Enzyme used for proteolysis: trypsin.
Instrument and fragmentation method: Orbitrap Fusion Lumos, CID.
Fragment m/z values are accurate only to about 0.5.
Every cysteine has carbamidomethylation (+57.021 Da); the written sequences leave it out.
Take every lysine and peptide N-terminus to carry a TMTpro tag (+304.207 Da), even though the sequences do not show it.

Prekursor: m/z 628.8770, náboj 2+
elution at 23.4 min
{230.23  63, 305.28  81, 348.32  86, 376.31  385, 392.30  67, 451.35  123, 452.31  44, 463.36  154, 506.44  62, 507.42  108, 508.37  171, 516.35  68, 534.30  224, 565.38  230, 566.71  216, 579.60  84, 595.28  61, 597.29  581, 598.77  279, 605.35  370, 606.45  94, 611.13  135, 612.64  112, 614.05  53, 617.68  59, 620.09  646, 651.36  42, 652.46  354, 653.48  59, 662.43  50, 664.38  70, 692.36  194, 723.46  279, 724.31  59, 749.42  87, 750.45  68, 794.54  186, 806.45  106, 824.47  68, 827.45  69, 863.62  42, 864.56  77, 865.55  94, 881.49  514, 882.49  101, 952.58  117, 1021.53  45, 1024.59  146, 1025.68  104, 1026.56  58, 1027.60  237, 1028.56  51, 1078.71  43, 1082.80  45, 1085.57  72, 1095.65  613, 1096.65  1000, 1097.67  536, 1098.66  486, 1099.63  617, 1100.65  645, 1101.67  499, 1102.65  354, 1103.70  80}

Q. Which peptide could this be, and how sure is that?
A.
1) ASAASGGK	0.99

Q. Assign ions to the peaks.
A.
620.09 parent-H2O++
881.49 y7
376.31 b1
605.35 b4
652.46 y4
723.46 y5
565.38 y3
534.30 b3
692.36 b5
794.54 y6
508.37 y2
463.36 b2
451.35 y1
806.45 b7
882.49 y7 iso1
606.45 b4 iso1
749.42 b6
348.32 a1
864.56 y7-NH3
664.38 a5
516.35 b3-H2O
506.44 a3
653.48 y4 iso1
724.31 y5 iso1
452.31 y1 iso1
863.62 y7-H2O

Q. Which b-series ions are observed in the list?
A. b1, b2, b3, b4, b5, b6 and b7.

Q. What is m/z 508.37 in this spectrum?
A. The ion observed at m/z 508.37 is y2. It represents the last 2 residues (GK), charge 1+.

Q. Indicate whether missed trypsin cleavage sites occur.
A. Count: 0.